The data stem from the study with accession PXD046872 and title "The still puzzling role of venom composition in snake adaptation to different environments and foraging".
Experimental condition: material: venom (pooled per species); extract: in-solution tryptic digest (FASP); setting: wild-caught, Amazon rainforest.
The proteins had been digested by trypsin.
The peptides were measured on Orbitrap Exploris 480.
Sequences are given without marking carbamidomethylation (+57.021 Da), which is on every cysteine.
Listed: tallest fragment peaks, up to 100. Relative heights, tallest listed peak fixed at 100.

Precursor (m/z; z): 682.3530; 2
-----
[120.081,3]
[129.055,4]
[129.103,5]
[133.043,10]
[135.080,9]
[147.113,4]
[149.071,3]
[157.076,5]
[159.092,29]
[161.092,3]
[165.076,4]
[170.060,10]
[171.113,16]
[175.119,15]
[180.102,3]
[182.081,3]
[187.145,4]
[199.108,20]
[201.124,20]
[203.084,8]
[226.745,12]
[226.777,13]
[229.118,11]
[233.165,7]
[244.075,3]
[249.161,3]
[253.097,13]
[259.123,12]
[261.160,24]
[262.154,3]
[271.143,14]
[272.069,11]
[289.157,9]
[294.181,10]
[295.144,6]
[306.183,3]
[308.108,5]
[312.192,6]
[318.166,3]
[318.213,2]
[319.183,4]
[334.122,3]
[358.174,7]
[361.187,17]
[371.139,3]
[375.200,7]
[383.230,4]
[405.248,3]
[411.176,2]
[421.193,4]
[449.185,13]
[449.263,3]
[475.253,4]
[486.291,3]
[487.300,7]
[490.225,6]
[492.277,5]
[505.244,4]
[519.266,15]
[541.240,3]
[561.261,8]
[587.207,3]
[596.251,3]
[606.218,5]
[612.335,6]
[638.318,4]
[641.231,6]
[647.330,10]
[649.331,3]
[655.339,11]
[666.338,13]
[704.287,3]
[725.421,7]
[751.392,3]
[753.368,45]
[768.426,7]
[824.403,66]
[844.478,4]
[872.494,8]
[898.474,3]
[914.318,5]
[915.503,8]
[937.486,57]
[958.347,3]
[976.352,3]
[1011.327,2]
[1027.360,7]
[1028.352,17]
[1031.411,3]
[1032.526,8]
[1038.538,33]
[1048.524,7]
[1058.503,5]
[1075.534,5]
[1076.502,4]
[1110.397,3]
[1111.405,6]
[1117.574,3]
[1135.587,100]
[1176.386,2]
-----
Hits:
* VEPTLASFGTWR - near certain
PTMs: none; Chemical formula: C63H94N16O18; Monoisotopic mass: 1362.6932 Da; Error: -1.3 ppm; Intensity explained: 48%; Bond coverage: 8 of 11; Measured neutral mass: 1362.691 Da; Peptide ends: one end was not made by the enzyme
Explained peaks: Imm-F 120.081, Imm-W 159.092, internal PT-CO 171.113, y1 175.119, internal PT 199.108, a2 201.124, b2 229.118, internal PTL-H2O 294.181, internal PTL 312.192, internal PTLA 383.230, y4 519.266, y5 666.338, y6 753.368, y7 824.403, y8 937.486, y9 1038.538, y10-H2O 1117.574, y10 1135.587